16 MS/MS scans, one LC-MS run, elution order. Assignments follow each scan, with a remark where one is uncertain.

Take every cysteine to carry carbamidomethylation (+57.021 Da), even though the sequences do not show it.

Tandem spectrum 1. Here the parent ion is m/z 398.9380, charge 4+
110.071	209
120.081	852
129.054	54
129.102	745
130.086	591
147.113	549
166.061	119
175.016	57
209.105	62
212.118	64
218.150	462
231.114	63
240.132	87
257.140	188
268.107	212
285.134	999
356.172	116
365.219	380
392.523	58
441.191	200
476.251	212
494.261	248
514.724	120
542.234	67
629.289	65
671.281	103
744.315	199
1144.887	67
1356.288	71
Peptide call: FHAGEEKNDAEFAK, probability 99%
Monoisotopic mass: 1591.7267 Da | Protein match: Phosphoglycerate kinase (pgk, B8H4J9) | Residues whose order the peaks leave open: F1-H2, G4-E5, K7-D9
Labelled peaks:
110.071  imm(H)
120.081  imm(F)
129.102  y1-H2O
130.086  y1-NH3
147.113  y1
209.105  int HA
218.150  y2
257.140  a2
285.134  b2
356.172  b3
365.219  y3
476.251  y4-H2O
494.261  y4
514.724  b9^2+
542.234  b5
671.281  b6

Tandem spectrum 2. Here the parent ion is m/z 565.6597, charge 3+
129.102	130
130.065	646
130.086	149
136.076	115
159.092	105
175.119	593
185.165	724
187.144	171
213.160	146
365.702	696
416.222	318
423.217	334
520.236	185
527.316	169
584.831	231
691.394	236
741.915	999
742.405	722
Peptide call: VLTGGVDANALQRPKR, probability 90%
Monoisotopic mass: 1693.9588 Da | Protein match: Transcription termination factor Rho (rho, A0A0H3CG88) | Residues whose order the peaks leave open: V1-L2, G4-V6, D7-K15
Labelled peaks:
175.119  y1
185.165  a2
213.160  b2
527.316  b6
584.831  y10^2+
691.394  y13^2+
741.915  y14^2+

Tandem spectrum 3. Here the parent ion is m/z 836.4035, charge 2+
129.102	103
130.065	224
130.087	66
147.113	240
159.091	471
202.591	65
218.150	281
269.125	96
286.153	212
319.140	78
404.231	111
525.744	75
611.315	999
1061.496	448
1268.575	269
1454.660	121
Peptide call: ERPIDPGSSEEAWAK, probability 90%
Monoisotopic mass: 1670.7900 Da | Protein match: Peptidoglycan-associated lipoprotein (pal, A0A0H3CC28) | Residues whose order the peaks leave open: E1-R2, P3-D5, P6-A12
Labelled peaks:
129.102  y1-H2O
130.087  y1-NH3
147.113  y1
159.091  imm(W)
218.150  y2
269.125  b2-NH3
286.153  b2
404.231  y3
525.744  b10-H2O^2+
611.315  b5
1061.496  y10
1268.575  b12
1454.660  b13

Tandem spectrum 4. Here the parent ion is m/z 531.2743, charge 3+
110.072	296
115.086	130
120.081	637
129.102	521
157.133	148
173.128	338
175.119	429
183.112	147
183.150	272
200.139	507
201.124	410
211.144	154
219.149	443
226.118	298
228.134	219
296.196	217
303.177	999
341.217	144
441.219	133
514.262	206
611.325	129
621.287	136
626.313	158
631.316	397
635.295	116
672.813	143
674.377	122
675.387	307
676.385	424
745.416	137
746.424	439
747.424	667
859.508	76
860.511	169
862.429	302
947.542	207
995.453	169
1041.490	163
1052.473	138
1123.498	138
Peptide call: NLLKYDDVVNDQR, probability 99%
Monoisotopic mass: 1590.8002 Da | Protein match: Protein translocase subunit SecA (secA, B8H392) | Residues whose order the peaks leave open: N1-L2, Y5-D7, V9-D11
Labelled peaks:
175.119  y1
200.139  a2
228.134  b2
303.177  y2
341.217  b3
631.316  y5
862.429  b7
1123.498  y9

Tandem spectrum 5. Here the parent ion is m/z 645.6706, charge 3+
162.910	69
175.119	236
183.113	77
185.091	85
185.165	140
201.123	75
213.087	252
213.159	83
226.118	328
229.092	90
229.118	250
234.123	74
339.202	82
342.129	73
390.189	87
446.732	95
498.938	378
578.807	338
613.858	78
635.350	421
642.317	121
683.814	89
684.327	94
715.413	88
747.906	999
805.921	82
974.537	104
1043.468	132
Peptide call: IDPDPQLGAPTDEAAIRR, probability 90%
Monoisotopic mass: 1933.9858 Da | Protein match: Metal-dependent hydrolase (CCNA_02012, A0A0H3C8R5) | Residues whose order the peaks leave open: I1-D2, P3-D4, P5-Q6, G8-R17
Labelled peaks:
175.119  y1
185.091  int DP-CO
201.123  a2
213.087  int DP
226.118  int PQ
229.118  b2
339.202  int PQL
578.807  y11^2+
635.350  y12^2+
747.906  y14^2+

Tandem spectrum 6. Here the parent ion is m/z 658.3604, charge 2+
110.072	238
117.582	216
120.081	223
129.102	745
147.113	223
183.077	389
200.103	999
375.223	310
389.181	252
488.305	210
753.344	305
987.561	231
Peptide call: AQETGEVIIIDK, probability 90%
Monoisotopic mass: 1314.7031 Da | Protein match: Uncharacterized protein (CCNA_02913, A0A0H3CDE9) | Residues whose order the peaks leave open: A1-Q2, T4-I8, I10-D11
Labelled peaks:
129.102  y1-H2O
147.113  y1
183.077  b2-NH3
200.103  b2
375.223  y3
488.305  y4
987.561  y9

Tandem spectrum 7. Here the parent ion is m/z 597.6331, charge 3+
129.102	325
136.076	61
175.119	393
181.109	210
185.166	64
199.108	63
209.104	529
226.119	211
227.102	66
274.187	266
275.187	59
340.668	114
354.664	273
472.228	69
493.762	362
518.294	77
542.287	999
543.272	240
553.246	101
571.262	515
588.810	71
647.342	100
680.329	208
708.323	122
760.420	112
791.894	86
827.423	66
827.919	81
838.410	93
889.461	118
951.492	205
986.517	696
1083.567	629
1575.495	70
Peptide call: HATNFHPPELETLER, probability 99%
Monoisotopic mass: 1789.8747 Da | Protein match: Exopolyphosphatase (ppx1, A0A0H3C928) | Residues whose order the peaks leave open: T3-F5, T12-E14
Labelled peaks:
175.119  y1
181.109  a2
199.108  int PE-CO
209.104  b2
227.102  int PE
354.664  b6^2+
493.762  y8^2+
518.294  y4
542.287  y9^2+
553.246  b5-H2O
571.262  b5
647.342  y5
680.329  a6
708.323  b6
760.420  y6
791.894  y13^2+
827.423  y14^2+
827.919  y14^2+ isotope
889.461  y7
986.517  y8
1083.567  y9

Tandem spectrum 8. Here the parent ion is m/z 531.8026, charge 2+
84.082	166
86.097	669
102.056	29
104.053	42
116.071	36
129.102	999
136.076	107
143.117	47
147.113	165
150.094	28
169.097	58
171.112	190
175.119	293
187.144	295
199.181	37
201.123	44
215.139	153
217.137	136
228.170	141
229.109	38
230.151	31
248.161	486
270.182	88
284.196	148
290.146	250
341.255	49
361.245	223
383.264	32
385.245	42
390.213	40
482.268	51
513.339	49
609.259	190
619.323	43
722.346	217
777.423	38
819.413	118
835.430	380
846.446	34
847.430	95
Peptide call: VKLLGFDDR, probability 99%
Monoisotopic mass: 1061.5869 Da | Protein match: Polyribonucleotide nucleotidyltransferase (pnp, B8GWZ0) | Residues whose order the peaks leave open: G5-D7
Labelled peaks:
84.082  imm(K-NH3)
86.097  imm(L/I)
175.119  y1
228.170  b2
284.196  int LLG
290.146  y2
341.255  b3
482.268  y8^2+
609.259  y5
722.346  y6
835.430  y7

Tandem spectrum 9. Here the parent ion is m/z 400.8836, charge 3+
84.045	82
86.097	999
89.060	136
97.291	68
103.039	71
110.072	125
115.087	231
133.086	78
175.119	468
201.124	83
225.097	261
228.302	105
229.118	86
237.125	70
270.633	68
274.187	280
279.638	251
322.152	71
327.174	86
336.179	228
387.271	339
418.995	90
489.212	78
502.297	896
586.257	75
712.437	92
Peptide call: TYHSPLDLVR, probability 99%
Monoisotopic mass: 1199.6299 Da | Protein match: ornithine decarboxylase (CCNA_00365, A0A0H3C6N1) | Residues whose order the peaks leave open: T1-S4
Labelled peaks:
86.097  imm(L/I)
110.072  imm(H)
175.119  y1
201.124  int LD-CO
225.097  int HS
229.118  int LD
237.125  a2
274.187  y2
322.152  int HSP
387.271  y3
489.212  b4
502.297  y4
586.257  b5
712.437  y6

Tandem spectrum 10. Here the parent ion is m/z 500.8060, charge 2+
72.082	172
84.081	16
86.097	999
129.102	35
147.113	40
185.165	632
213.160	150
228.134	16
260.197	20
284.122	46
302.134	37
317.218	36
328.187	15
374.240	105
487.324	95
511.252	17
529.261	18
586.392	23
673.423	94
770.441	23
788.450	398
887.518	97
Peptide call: IVDSVLGGLK, probability 99%
Monoisotopic mass: 999.5964 Da | Protein match: non-specific protein-tyrosine kinase (CCNA_00163, A0A0H3C4L4) | Residues whose order the peaks leave open: none
Labelled peaks:
72.082  imm(V)
84.081  imm(K-NH3)
86.097  imm(L/I)
129.102  y1-H2O
147.113  y1
185.165  a2
213.160  b2
228.134  int LGG
260.197  y2
284.122  int VDS-H2O
302.134  int VDS
317.218  y3
328.187  b3
374.240  y4
487.324  y5
586.392  y6
673.423  y7
770.441  y8-H2O
788.450  y8
887.518  y9

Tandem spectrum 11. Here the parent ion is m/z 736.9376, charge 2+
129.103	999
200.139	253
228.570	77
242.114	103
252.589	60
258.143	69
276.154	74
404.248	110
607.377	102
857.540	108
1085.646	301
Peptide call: STAKDILNLIKEK, probability 90%
Monoisotopic mass: 1471.8610 Da | Protein match: Glutamine synthetase (glnA, A0A0H3C9D7) | Residues whose order the peaks leave open: S1-A3, D5-I6, L7-I10, E12-K13
Labelled peaks:
129.103  y1-H2O
242.114  b3-H2O
258.143  y2-H2O
276.154  y2
404.248  y3
607.377  y10^2+
857.540  y7
1085.646  y9

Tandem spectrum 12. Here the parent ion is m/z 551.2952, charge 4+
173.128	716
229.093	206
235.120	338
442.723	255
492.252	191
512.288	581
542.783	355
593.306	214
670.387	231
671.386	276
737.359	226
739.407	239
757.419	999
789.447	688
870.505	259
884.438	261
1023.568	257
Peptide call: RLITGESLFTTVFTHHGTGK, probability 90%
Monoisotopic mass: 2201.1593 Da | Protein match: AIM24 family protein (CCNA_01172, A0A0H3C5S8) | Residues whose order the peaks leave open: R1-E6, T14-K20
Labelled peaks:
442.723  y8^2+
492.252  y9^2+
542.783  y10^2+
593.306  y11^2+
670.387  b6
737.359  y7
739.407  b7-H2O
757.419  b7
870.505  b8
884.438  y8

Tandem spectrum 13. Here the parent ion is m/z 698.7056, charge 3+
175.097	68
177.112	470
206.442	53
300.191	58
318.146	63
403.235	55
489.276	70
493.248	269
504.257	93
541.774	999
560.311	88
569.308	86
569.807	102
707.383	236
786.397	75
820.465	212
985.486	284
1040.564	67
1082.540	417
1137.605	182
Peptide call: GVLSAEAASILPPGAQQPTMR, probability 60%
Labelled peaks:
300.191  int VLS
493.248  y9^2+
504.257  y4
541.774  y10^2+
786.397  b9
985.486  y9
1082.540  y10

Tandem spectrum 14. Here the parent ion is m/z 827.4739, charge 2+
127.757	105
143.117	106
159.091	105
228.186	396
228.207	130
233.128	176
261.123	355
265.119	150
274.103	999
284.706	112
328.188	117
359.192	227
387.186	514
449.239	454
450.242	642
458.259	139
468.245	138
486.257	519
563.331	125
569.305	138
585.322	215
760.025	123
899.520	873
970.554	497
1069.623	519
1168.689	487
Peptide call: SADLVVVAPATADLIAK, probability 90%
Monoisotopic mass: 1652.9349 Da | Protein match: Coenzyme A biosynthesis bifunctional protein CoaBC (coaBC, A0A0H3CEG5) | Residues whose order the peaks leave open: S1-D3, P9-K17
Labelled peaks:
274.103  b3
328.188  int DLV
359.192  a4
387.186  b4
458.259  a5
468.245  b5-H2O
486.257  b5
585.322  b6
899.520  y9
970.554  y10
1069.623  y11
1168.689  y12

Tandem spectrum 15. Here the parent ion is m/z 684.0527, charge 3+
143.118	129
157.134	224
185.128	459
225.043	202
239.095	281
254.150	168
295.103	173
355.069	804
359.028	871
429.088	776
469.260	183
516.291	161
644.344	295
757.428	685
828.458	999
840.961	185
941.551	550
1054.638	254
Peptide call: ALSVNTNQPALIALQNLNR, probability 90%
Monoisotopic mass: 2049.1331 Da | Protein match: Flagellin FljJ (fljJ, P02969) | Residues whose order the peaks leave open: A1-L2, S3-A10, N16-R19
Labelled peaks:
157.134  a2
185.128  b2
254.150  b3-H2O
516.291  y4
644.344  y5
757.428  y6
828.458  y7
941.551  y8
1054.638  y9

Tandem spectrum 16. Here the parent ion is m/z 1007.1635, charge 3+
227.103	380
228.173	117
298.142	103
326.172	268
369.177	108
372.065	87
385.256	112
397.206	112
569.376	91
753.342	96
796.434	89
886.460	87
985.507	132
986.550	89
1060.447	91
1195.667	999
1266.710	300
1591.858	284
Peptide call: TETDQTPDTAPEAAPEVAPIVSDDLAPLR, probability 90%
Monoisotopic mass: 3018.4670 Da | Protein match: Shikimate kinase (aroK, B8H331) | Residues whose order the peaks leave open: T1-A10, P11-A14, P15-V17, P19-V21, S22-D24, L25-A26, P27-R29
Labelled peaks:
227.103  int PE
298.142  int APE
326.172  int PEV
369.177  int APEA
385.256  y3
397.206  int APEV
569.376  y5
796.434  y15^2+
886.460  y8
1060.447  b10
1195.667  y11
1266.710  y12
1591.858  y15

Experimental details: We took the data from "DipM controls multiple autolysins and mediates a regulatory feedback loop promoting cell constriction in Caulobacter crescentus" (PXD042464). Organism(s): Caulobacter vibrioides. Sample conditions: strain: NA1000 derivative; material: cells; extract: anti-FLAG co-immunoprecipitation after formaldehyde crosslinking. Digestion: trypsin. Mass spectrometer Q Exactive Plus, fragmentation HCD.